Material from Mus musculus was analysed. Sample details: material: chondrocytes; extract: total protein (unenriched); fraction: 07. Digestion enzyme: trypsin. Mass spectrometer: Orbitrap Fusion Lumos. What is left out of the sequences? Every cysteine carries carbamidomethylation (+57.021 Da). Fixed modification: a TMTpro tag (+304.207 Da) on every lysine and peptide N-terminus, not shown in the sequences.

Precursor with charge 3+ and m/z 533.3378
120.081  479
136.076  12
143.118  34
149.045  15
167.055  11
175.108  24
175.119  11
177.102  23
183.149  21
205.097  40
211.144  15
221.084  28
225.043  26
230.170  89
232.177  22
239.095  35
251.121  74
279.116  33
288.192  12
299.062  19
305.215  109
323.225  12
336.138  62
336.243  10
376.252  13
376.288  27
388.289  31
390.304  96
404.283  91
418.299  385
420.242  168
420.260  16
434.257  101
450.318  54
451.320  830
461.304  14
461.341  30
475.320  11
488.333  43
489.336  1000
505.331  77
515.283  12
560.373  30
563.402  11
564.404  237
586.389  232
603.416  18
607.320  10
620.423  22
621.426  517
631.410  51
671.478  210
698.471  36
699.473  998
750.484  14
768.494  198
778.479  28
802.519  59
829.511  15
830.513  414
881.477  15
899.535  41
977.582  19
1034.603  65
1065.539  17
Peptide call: LAPIMFGIK
Reliability: very high
Molecular formula: C64[13C]14H130N12[15N]4O16S
Theoretical neutral mass: 1596.9923 Da
Mass error: -0.4 ppm
Matched intensity: 83%
Bond coverage: 8 of 8
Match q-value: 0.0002
Taxon: Mus musculus
Observed mass: 1596.992 Da
Residues the ladder does not order: none
Fragment assignments: {"451.320": "y1", "564.404": "y2", "621.426": "y3", "768.494": "y4", "899.535": "y5", "418.299": "b1", "489.336": "b2", "586.389": "b3", "699.473": "b4", "830.513": "b5", "977.582": "b6", "1034.603": "b7", "603.416": "y3-H2O", "750.484": "y4-H2O", "390.304": "a1", "461.341": "a2", "671.478": "a4", "802.519": "a5", "177.102": "internal FG-CO", "183.149": "internal PI-CO", "205.097": "internal FG", "211.144": "internal PI", "251.121": "internal MF-CO", "279.116": "internal MF", "336.138": "internal MFG", "120.081": "Imm-F", "305.215": "whole tag"}